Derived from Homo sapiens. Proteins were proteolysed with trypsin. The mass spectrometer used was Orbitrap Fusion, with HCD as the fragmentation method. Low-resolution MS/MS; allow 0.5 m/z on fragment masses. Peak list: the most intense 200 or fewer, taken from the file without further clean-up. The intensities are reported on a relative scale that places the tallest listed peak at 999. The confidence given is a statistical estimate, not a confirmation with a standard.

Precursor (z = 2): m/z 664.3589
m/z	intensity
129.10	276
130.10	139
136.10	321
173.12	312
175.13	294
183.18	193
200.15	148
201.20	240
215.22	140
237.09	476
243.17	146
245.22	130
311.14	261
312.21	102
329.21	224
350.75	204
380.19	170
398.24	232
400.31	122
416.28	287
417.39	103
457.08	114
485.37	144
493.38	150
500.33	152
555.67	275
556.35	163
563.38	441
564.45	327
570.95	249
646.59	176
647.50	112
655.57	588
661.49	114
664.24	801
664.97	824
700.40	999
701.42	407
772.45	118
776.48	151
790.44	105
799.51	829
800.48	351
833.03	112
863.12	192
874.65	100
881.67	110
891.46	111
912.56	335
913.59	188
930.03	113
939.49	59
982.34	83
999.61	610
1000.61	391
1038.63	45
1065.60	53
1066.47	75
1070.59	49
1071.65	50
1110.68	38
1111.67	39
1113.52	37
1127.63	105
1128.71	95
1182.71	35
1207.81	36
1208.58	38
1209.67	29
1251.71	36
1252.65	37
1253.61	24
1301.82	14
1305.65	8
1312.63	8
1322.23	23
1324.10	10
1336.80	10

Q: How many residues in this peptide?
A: Residues: 11.

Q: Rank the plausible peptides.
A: EAQSLVHFQLR
Estimated confidence: high, 99%

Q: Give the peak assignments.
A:
y5: 700.40
y6: 799.51
y8: 999.61
p-H2O(2+): 655.57
y4: 563.38
y5 M+1: 701.42
y8 M+1: 1000.61
y6 M+1: 800.48
y7: 912.56
a2: 173.12
y1: 175.13
y3 or b4: 416.28
b3-H2O: 311.14
b2: 201.20
b4-H2O or y3-H2O: 398.24
b3: 329.21
y5(2+): 350.75
b2-H2O: 183.18
y7 M+1: 913.59
y8(2+): 500.33
y6(2+): 400.31
y7(2+) or b8(2+): 457.08
y9: 1127.63
y9 M+1: 1128.71
y9-NH3: 1110.68